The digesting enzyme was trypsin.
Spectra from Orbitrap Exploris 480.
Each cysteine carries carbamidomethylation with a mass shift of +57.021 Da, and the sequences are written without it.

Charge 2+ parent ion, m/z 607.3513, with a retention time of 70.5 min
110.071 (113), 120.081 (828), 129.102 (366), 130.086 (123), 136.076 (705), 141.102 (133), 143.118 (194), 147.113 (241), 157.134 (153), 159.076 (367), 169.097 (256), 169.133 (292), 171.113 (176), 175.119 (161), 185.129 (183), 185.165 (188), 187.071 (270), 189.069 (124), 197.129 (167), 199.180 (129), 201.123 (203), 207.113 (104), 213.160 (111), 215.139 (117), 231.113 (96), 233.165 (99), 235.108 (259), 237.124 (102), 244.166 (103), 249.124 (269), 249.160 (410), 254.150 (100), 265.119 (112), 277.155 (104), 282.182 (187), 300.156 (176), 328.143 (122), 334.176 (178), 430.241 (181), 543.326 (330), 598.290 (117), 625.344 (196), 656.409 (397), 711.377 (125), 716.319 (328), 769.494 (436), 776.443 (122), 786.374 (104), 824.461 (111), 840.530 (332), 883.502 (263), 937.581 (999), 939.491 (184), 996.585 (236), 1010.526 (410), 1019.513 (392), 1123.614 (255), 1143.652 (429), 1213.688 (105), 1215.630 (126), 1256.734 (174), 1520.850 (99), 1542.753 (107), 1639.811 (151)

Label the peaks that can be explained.
y1 +R 175.119
y4 +TGP 430.241
y5 +L 543.326
y6 +L 656.409
y7 +L 769.494
y8 +A 840.530
y9 +P 937.581
a2 249.124
prec 1213.688
internal-PAL 282.182
Imm-F 120.081

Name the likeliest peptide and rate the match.
EFPALLLTGPR - almost certain
Likely co-fragmented peptide: MGLTYLFISHNLSVVK/3 at m/z 608.00, with y1 147.113, b2 189.069, y8 883.502, y9 996.585, y10 1143.652, y11 1256.734, y13 1520.850